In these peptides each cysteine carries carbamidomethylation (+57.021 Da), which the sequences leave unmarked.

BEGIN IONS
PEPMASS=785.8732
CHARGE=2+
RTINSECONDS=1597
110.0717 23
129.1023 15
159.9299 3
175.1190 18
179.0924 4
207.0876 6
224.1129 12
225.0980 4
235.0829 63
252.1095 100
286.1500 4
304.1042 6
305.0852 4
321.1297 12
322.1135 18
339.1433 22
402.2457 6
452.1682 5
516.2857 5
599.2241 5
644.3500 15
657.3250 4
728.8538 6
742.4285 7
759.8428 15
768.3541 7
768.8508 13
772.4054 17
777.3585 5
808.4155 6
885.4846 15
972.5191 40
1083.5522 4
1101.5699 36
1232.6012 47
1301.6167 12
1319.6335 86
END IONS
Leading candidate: NHSMESLQQNVQR [very strong, 99%]
Mods: none
Explained intensity: 87%
Bond coverage: 11 of 12
Protein: 60S ribosomal protein L13 (DPMN_177720, A0A9D4IKG3)
Protein positions: 104-116
Measured neutral mass: 1569.732 Da
Assigned peaks:
110.0717,H immonium
175.1190,y1
207.0876,internal-HS-H2O
224.1129,a2
225.0980,internal-HS
235.0829,b2-NH3
252.1095,b2
286.1500,y2-NH3
321.1297,b3-H2O
322.1135,b3-NH3
339.1433,b3
402.2457,y3
452.1682,b4-H2O
516.2857,y4
599.2241,b5
644.3500,y5
728.8538,y12++
772.4054,y6
777.3585,precursor-NH3++
885.4846,y7
972.5191,y8
1083.5522,y9-H2O
1101.5699,y9
1232.6012,y10
1301.6167,y11-H2O
1319.6335,y11

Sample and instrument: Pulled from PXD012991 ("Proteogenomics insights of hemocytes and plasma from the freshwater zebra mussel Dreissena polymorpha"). Material from Dreissena polymorpha was analysed. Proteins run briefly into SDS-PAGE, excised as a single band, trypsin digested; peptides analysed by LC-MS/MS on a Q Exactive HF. The protease here was trypsin.